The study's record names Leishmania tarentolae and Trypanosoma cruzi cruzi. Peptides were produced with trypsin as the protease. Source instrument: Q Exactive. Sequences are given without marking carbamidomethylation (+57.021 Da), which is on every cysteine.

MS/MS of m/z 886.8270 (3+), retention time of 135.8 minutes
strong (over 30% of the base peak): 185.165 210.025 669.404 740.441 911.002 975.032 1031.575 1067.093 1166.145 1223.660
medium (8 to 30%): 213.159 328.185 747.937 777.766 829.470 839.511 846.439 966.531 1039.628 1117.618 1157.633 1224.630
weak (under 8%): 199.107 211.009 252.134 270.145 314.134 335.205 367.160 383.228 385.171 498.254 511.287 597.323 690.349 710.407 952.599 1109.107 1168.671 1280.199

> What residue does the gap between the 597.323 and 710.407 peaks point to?
gap=113.084; residue=leucine or isoleucine (L/I); residue mass=113.084

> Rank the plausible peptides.
VLDPTALQYYGRLESLVAPVQAVR (99%)

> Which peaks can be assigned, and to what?
a2 185.165
PT internal 199.107
b2 213.159
PTA-18 internal 252.134
PTA internal 270.145
DPT internal 314.134
b3 328.185
y6^2 335.205
PTAL internal 383.228
DPTA internal 385.171
PTALQ internal 511.287
b6 597.323
y6 669.404
b7 710.407
y7 740.441
y14^2 747.937
y21^3 777.766
y15^2 829.470
y8 839.511
y16^2 911.002
y9 952.599
y17^2 975.032
y18^2 1031.575
y10 1039.628
y19^2 1067.093
y20-17^2 1109.107
y20^2 1117.618
b21^2 1157.633
y21^2 1166.145
y11 1168.671
y22^2 1223.660
y23^2 1280.199